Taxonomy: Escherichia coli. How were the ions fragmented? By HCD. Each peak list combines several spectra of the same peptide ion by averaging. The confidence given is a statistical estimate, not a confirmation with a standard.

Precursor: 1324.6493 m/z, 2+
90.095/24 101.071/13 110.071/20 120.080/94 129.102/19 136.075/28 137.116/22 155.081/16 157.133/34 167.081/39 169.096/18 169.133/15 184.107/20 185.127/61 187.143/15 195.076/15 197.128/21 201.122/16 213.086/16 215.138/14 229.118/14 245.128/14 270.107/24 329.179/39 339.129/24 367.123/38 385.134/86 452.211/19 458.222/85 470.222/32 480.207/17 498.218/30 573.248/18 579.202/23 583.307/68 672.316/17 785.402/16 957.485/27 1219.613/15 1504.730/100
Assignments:
imm(F)	120.08
imm(Y)	136.08
a2	157.13
b2	185.13
y2-NH3	245.13
Best candidate: AIFPN[Deamidated]PN[Deamidated]GDLLPGMYVTALVDEGSR
Probability correct: 50%
Alternatives: AIFPNPN[Deamidated]GDLLPGMYVTALVDEGSR[Deamidated], 10%